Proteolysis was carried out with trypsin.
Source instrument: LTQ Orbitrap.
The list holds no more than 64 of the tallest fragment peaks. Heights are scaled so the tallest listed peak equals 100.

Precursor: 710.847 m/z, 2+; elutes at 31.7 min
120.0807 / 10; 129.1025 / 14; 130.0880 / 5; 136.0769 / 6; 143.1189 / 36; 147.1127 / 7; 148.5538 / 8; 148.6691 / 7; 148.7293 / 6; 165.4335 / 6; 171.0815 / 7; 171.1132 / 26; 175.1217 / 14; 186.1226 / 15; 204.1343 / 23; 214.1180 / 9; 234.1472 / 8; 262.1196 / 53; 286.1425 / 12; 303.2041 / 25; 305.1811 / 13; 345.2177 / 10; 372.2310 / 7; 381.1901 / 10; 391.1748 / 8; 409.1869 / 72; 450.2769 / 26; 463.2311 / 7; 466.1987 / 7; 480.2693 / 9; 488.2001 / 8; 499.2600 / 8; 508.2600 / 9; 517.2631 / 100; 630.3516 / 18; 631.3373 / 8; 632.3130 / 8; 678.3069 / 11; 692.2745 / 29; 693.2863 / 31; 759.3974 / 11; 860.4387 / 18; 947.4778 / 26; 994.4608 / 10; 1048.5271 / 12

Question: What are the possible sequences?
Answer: GLDSTSTEIPDASK [firm, 99%]

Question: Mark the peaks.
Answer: {"y1+": 147.1127, "y2+": 234.1472, "y3+": 305.1811, "y5+": 517.2631, "y6+": 630.3516, "y7+": 759.3974, "y8+": 860.4387, "y9+": 947.4778, "y10+": 1048.5271, "b2+": 171.1132, "b3+": 286.1425, "y1-H2O+": 129.1025, "y1-NH3+": 130.0880, "y5-H2O+": 499.2600, "a2+": 143.1189}

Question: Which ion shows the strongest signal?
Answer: What appears at m/z 517.2631 is y5+, namely the last 5 residues (PDASK), charge 1+.